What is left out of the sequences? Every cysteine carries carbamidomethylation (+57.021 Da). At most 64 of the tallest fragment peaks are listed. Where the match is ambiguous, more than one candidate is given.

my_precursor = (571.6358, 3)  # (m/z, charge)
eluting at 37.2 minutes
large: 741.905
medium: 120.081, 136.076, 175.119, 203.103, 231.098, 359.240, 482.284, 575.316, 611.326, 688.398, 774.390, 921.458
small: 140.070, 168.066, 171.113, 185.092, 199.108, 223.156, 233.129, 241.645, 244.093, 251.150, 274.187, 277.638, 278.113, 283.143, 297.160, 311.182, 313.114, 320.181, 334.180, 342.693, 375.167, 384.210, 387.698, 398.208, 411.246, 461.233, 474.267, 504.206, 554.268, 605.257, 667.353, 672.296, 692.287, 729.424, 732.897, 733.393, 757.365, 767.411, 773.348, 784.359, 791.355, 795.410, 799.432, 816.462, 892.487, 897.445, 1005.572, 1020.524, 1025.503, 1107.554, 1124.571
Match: TEPGRGGEIQITDALR
Confidence in the match: firm
PTMs: none
Precursor mass error: +0.2 ppm
Matched intensity: 45%
Protein match: UTP--glucose-1-phosphate uridylyltransferase (galU, Q0RC10)
Position in protein: 225-240
Peak annotations:
  175.119 y1
  203.103 a2
  231.098 b2
  244.093 int GGE
  311.182 int PGR
  359.240 y3
  474.267 y4
  554.268 int PGRGGE
  575.316 y5
  688.398 y6
  732.897 y14-H2O(2+)
  733.393 y14-NH3(2+)
  741.905 y14(2+)
  784.359 b8
  799.432 y7-NH3
  816.462 y7
  897.445 b9
  1025.503 b10
Probable co-eluting peptide: TPYNESVFYEAHVR [z=3] - b2 199.108, y2 274.187, y3 411.246, y4 482.284, b5 605.257, y5 611.326, b6 692.287, y6 774.390, b7 791.355, y7 921.458, y8 1020.524, y9 1107.554

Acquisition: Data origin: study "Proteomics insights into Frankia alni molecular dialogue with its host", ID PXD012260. Species of origin: Frankia alni ACN14a. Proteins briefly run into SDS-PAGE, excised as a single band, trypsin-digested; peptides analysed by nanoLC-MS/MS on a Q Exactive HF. The peptides come from proteins digested with trypsin.